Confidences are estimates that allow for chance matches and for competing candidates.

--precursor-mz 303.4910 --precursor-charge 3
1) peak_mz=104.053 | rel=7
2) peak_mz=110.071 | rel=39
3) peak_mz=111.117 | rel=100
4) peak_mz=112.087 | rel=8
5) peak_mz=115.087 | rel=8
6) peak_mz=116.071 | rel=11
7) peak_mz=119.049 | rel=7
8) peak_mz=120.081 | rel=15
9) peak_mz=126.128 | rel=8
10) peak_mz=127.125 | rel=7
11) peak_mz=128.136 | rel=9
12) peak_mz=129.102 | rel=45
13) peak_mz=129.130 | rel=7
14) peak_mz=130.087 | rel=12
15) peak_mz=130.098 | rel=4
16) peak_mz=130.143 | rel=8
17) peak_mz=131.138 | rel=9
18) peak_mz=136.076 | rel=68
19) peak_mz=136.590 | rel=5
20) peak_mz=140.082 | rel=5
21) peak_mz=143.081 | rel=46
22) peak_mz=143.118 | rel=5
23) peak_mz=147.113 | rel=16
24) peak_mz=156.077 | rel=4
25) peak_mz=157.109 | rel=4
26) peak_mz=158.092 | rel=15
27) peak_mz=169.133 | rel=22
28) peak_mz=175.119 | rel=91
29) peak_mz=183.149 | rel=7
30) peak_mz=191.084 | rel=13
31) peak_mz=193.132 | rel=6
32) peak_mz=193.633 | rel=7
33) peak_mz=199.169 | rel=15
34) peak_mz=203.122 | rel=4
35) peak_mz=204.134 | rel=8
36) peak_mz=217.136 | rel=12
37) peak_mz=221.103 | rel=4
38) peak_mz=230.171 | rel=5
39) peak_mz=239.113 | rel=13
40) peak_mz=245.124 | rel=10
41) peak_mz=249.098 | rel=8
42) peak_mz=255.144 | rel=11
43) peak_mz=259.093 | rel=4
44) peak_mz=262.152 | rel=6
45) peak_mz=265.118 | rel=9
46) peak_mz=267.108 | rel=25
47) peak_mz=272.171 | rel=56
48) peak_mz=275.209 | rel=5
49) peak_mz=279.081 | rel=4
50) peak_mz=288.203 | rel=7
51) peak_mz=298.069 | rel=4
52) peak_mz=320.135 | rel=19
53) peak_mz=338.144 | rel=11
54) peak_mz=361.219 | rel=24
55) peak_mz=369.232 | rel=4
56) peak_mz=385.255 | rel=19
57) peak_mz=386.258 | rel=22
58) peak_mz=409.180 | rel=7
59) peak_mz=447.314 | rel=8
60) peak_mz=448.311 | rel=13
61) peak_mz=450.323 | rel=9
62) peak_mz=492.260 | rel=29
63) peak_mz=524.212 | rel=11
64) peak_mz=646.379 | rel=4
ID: HEAADLPR
Conf.: almost certain
PTMs: none | Elemental formula: C38H61N13O13 | Error: -0.0 ppm | Backbone bonds with an ion: 6 of 7 | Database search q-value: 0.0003 | Observed mass: 907.451 Da | Order taken from the database: H1-E2
Ions assigned: 110.071: imm(H), 112.087: imm(R-NH3), 136.590: y(2) 2+, 157.109: y(1)-H2O, 158.092: y(1)-NH3, 175.119: y(1), 193.132: y(3) 2+, 239.113: a(2), 249.098: b(2)-H2O, 255.144: y(2)-NH3, 267.108: b(2), 272.171: y(2), 320.135: b(3)-H2O, 338.144: b(3), 385.255: y(3), 409.180: b(4), 524.212: b(5)

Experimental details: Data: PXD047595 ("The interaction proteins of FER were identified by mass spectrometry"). Biological source: Arabidopsis thaliana. Sample conditions: genotype: FER-GFP transgenic; treatment: FER-GFP pull-down. Cleaved with trypsin. Fragmentation by HCD; spectra measured on Q Exactive Plus.